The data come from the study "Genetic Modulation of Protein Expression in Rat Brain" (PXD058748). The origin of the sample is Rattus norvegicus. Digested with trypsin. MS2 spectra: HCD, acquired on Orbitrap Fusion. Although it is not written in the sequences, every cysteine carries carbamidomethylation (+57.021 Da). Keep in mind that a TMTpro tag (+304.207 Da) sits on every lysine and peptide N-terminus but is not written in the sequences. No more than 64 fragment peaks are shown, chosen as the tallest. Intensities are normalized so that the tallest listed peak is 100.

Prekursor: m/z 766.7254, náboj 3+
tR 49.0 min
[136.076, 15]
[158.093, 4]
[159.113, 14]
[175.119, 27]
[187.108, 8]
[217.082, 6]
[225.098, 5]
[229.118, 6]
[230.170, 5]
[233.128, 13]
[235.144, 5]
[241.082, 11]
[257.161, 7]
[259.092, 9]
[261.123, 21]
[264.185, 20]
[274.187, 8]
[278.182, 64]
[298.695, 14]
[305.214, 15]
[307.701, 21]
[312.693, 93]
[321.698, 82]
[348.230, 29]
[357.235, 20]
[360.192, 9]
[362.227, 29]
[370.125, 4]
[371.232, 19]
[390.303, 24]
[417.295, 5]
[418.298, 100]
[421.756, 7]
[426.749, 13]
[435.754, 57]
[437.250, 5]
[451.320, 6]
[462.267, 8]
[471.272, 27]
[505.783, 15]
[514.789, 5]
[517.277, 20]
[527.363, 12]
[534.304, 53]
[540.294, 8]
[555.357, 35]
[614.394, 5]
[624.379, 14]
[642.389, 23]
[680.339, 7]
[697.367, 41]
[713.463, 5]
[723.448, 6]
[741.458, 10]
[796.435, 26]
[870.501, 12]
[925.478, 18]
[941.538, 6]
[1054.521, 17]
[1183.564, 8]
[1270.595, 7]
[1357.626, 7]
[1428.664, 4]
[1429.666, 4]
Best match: LHSVEASSEEEVYPYVR
ID confidence: near certain
Modified residues: only the fixed ones
Elemental formula: C96[13C]7H157N23[15N]2O34
Calculated monoisotopic mass: 2297.1500 Da
Backbone bonds with an ion: 16 of 16
Neutral mass: 2297.154 Da
Order not fixed by the main ion series: none
Peak labels:
| m/z | ion |
|---|---|
| 175.119 | y1 |
| 274.187 | y2 |
| 437.250 | y3 |
| 534.304 | y4 |
| 697.367 | y5 |
| 796.435 | y6 |
| 925.478 | y7 |
| 1054.521 | y8 |
| 1183.564 | y9 |
| 1270.595 | y10 |
| 1357.626 | y11 |
| 1428.664 | y12 |
| 418.298 | b1 |
| 555.357 | b2 |
| 278.182 | b2++ |
| 642.389 | b3 |
| 321.698 | b3++ |
| 741.458 | b4 |
| 371.232 | b4++ |
| 870.501 | b5 |
| 435.754 | b5++ |
| 941.538 | b6 |
| 471.272 | b6++ |
| 514.789 | b7++ |
| 158.093 | y1-NH3 |
| 257.161 | y2-NH3 |
| 517.277 | y4-NH3 |
| 680.339 | y5-NH3 |
| 624.379 | b3-H2O |
| 312.693 | b3-H2O++ |
| 723.448 | b4-H2O |
| 362.227 | b4-H2O++ |
| 426.749 | b5-H2O++ |
| 462.267 | b6-H2O++ |
| 505.783 | b7-H2O++ |
| 390.303 | a1 |
| 527.363 | a2 |
| 614.394 | a3 |
| 713.463 | a4 |
| 159.113 | int(SV-CO) |
| 187.108 | int(SV) |
| 217.082 | int(SE) |
| 225.098 | int(HS) |
| 229.118 | int(VE) |
| 233.128 | int(YP-CO) |
| 241.082 | int(EE-H2O) |
| 259.092 | int(EE) |
| 261.123 | int(YP) |
| 360.192 | int(VYP) |
| 136.076 | imm. Y |
| 305.214 | whole tag |
| 1429.666 | y12 13C |